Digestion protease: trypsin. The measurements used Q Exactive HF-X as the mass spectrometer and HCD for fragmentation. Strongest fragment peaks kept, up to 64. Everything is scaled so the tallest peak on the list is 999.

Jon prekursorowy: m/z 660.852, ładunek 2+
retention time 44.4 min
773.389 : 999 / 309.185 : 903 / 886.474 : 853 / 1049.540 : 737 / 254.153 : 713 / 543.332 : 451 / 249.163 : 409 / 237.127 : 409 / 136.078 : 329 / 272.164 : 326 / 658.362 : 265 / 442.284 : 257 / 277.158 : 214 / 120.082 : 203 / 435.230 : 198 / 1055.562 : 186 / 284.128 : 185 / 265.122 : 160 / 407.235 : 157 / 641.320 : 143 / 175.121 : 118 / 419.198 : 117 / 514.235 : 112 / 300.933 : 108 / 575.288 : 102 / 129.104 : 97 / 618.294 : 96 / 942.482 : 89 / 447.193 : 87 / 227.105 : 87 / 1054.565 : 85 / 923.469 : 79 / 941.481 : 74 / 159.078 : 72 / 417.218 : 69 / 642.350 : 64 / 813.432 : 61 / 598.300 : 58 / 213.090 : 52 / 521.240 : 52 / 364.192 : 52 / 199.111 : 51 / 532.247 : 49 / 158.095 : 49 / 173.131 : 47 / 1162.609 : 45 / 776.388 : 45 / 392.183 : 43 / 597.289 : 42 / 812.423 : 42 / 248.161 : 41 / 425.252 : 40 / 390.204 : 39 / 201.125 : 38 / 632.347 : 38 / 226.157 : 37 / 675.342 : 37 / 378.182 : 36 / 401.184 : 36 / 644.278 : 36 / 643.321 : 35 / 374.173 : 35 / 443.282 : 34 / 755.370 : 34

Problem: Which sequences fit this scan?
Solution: ASIYIDDTPGIR [very strong]

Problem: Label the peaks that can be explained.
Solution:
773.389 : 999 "y7" / 309.185 : 903 "?" / 886.474 : 853 "y8" / 1049.540 : 737 "y9" / 254.153 : 713 "b3-18" / 543.332 : 451 "y5" / 249.163 : 409 "internal IY-28" / 237.127 : 409 "?" / 136.078 : 329 "immonium Y" / 272.164 : 326 "b3" / 658.362 : 265 "y6" / 442.284 : 257 "y4" / 277.158 : 214 "internal IY" / 120.082 : 203 "?" / 435.230 : 198 "b4" / 1055.562 : 186 "?" / 284.128 : 185 "?" / 265.122 : 160 "?" / 407.235 : 157 "a4" / 641.320 : 143 "?" / 175.121 : 118 "y1" / 419.198 : 117 "?" / 514.235 : 112 "?" / 300.933 : 108 "?" / 575.288 : 102 "?" / 129.104 : 97 "?" / 618.294 : 96 "?" / 942.482 : 89 "?" / 447.193 : 87 "?" / 227.105 : 87 "?" / 1054.565 : 85 "?" / 923.469 : 79 "?" / 941.481 : 74 "?" / 159.078 : 72 "b2" / 417.218 : 69 "b4-18" / 642.350 : 64 "?" / 813.432 : 61 "?" / 598.300 : 58 "?" / 213.090 : 52 "?" / 521.240 : 52 "?" / 364.192 : 52 "internal SIY" / 199.111 : 51 "internal TP" / 532.247 : 49 "?" / 158.095 : 49 "y1-17" / 173.131 : 47 "internal SI-28" / 1162.609 : 45 "?" / 776.388 : 45 "?" / 392.183 : 43 "?" / 597.289 : 42 "?" / 812.423 : 42 "?" / 248.161 : 41 "?" / 425.252 : 40 "y4-17" / 390.204 : 39 "?" / 201.125 : 38 "internal SI" / 632.347 : 38 "?" / 226.157 : 37 "?" / 675.342 : 37 "?" / 378.182 : 36 "?" / 401.184 : 36 "?" / 644.278 : 36 "?" / 643.321 : 35 "?" / 374.173 : 35 "?" / 443.282 : 34 "?" / 755.370 : 34 "?"

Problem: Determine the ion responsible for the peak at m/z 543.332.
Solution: Ion: y5. m/z: 543.332. Corresponds to the last 5 residues (TPGIR), charge 1+.

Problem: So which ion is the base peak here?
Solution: That peak, m/z 773.389, is y7: the last 7 residues (DDTPGIR), charge 1+.